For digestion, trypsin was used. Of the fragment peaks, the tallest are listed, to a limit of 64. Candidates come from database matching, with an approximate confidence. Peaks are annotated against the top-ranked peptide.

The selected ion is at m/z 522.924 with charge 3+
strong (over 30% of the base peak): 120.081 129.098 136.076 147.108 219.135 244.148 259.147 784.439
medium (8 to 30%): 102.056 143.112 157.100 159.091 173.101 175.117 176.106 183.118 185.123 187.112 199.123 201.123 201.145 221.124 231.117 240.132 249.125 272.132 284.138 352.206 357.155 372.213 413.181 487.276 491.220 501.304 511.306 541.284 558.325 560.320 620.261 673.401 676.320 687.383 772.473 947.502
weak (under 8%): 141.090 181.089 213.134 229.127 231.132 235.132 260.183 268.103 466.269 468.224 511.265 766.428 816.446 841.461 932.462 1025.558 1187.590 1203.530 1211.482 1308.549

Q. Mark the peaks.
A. 501.304 y4 | 687.383 y5 +W | 784.439 y6 +P | 947.502 y7 +Y | 249.125 b2 +FT | 491.220 b4 +NQ | 620.261 b5 +E | 766.428 y6-H2O | 1187.590 y9-NH3 | 231.117 b2-H2O | 221.124 a2 | 413.181 internal PWE | 102.056 imm E | 120.081 imm F | 136.076 imm Y | 159.091 imm W

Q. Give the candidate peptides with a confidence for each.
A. FTNQEYPWEKPK
How sure: 99%
Close rivals: none found

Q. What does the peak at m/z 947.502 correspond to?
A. For m/z 947.502, the assignment is y7: the last 7 residues (YPWEKPK), charge 1+.

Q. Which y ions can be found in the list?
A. y4, y5, y6 and y7.

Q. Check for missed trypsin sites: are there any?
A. Zero.

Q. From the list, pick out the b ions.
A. b2, b4 and b5.